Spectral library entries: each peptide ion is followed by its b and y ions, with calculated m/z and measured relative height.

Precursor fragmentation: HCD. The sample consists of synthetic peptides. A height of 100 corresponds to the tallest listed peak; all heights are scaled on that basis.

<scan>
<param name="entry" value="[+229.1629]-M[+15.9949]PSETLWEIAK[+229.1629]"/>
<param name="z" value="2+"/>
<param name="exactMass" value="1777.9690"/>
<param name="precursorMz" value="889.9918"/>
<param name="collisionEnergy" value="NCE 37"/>
<mz>376.28 377.21 447.31 474.26 560.40 561.29 689.44 690.33 701.89 791.38 875.52 904.46 988.60 1089.65 1218.69 1219.59 1305.73 1332.67 1402.78</mz>
<relInt>99 61 100 1 78 2 56 5 4 8 60 10 24 19 10 6 6 2 46</relInt>
<annotation>"y1" "b1" "y2" "b2" "y3" "b3" "y4" "b4" "y10^2" "b5" "y5" "b6" "y6" "y7" "y8" "b8" "y9" "b9" "y10"</annotation>
</scan>

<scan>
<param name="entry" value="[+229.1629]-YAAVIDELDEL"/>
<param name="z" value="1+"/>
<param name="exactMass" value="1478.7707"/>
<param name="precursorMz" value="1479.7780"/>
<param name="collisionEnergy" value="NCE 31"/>
<mz>393.23 464.27 535.31 634.38 747.46 862.49 991.53 1104.61 1219.64 1348.68</mz>
<relInt>27 33 81 100 42 76 45 17 35 17</relInt>
<annotation>"b1" "b2" "b3" "b4" "b5" "b6" "b7" "b8" "b9" "b10"</annotation>
</scan>

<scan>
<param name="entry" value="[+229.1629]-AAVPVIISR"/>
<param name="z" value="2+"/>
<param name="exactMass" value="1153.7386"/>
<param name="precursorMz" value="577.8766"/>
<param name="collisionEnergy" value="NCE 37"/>
<mz>175.12 262.15 301.21 372.24 375.24 471.31 488.32 568.37 587.39 667.43 684.44 780.52 783.51 854.55 893.60 980.63</mz>
<relInt>34 6 23 55 6 93 3 7 2 100 66 55 15 36 11 12</relInt>
<annotation>"y1" "y2" "b1" "b2" "y3" "b3" "y4" "b4" "y5" "b5" "y6" "b6" "y7" "y8" "b7" "b8"</annotation>
</scan>

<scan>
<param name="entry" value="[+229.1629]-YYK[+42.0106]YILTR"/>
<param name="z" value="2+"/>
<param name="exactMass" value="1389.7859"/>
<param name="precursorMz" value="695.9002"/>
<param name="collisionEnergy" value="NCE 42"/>
<mz>175.12 276.17 389.25 393.23 502.33 556.30 665.40 726.40 835.50 889.47 998.57 1002.55 1115.63 1216.68</mz>
<relInt>100 16 8 51 13 25 10 85 12 54 15 16 3 17</relInt>
<annotation>"y1" "y2" "y3" "b1" "y4" "b2" "y5" "b3" "y6" "b4" "y7" "b5" "b6" "b7"</annotation>
</scan>